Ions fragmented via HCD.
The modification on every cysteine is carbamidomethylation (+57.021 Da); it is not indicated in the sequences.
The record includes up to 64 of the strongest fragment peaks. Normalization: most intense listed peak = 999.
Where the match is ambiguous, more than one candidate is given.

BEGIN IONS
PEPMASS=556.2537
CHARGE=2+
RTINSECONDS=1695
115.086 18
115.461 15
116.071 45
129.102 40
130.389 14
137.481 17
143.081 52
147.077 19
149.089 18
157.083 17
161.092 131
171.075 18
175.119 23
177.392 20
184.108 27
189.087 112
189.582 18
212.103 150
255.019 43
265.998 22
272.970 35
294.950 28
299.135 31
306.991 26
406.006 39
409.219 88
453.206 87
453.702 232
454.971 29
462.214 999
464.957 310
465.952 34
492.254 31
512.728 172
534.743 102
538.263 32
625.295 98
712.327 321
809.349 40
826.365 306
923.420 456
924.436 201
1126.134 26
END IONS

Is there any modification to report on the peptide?
None to report.

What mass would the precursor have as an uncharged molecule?
1110.493 Da, where the mass equals 2 times (m/z − 1.00728).

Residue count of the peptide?
Residue count: 10.

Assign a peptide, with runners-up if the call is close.
STPNSSEFSR, 0.99

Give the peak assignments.
175.12 → y1
409.22 → y3
538.26 → y4
625.30 → y5
712.33 → y6
826.37 → y7
923.42 → y8
462.21 → y8²⁺
189.09 → b2
809.35 → y7-NH3
453.21 → y8-H2O²⁺
453.70 → y8-NH3²⁺
171.08 → b2-H2O
161.09 → a2
184.11 → int PN-CO
212.10 → int PN
299.14 → int PNS

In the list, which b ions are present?
b2.